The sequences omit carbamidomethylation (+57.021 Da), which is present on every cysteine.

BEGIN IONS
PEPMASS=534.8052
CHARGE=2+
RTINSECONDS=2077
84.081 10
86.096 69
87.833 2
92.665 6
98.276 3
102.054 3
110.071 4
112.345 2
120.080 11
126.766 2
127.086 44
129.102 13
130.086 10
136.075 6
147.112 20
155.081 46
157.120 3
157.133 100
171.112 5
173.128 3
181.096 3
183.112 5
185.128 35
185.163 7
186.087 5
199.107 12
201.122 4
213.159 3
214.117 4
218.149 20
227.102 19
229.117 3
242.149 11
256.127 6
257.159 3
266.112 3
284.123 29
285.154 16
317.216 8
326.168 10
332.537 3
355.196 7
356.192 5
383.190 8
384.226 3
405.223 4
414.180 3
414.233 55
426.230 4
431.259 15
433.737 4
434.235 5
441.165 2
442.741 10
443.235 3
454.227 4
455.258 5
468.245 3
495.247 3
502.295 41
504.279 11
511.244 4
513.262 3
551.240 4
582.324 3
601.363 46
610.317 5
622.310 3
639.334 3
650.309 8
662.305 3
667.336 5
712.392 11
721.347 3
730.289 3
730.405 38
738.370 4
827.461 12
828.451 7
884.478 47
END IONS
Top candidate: ALGPEVANVAK 0.99
Modifications: none
Chemical formula: C47H81N13O15
Matched intensity: 83%
Source protein: Polymeric immunoglobulin receptor (PIGR, P01833)
Residues: 258-268
Specificity: one end was not made by the enzyme
Identified fragments:
mz,ion
84.081,imm(K-NH3)
86.096,imm(L/I)
102.054,imm(E)
127.086,int(GP-CO)
129.102,y1-H2O
130.086,y1-NH3
147.112,y1
155.081,int(GP)
157.133,a2
171.112,int(LG)
185.128,b2
186.087,int(AN)
199.107,int(PE-CO)
201.122,y2-NH3
214.117,int(NV)
218.149,y2
227.102,int(PE)
229.117,int(EV)
242.149,b3
266.112,int(GPE-H2O)
284.123,int(GPE)
285.154,int(VAN)
317.216,y3
326.168,int(PEV)
356.192,int(ANVA)
383.190,int(GPEV)
405.223,y8-H2O++
414.233,y8++
431.259,y4
433.737,y9-H2O++
434.235,y9-H2O++ isotope
442.741,y9++
468.245,b5
502.295,y5
511.244,int(PEVAN)
601.363,y6
610.317,int(PEVANV)
712.392,y7-H2O
730.405,y7
827.461,y8
884.478,y9

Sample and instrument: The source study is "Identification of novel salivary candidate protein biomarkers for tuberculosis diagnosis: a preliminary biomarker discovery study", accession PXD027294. Organism(s): Homo sapiens. The sample: material: saliva. The peptides result from digestion with trypsin. The measurements used Q Exactive as the mass spectrometer and HCD for fragmentation.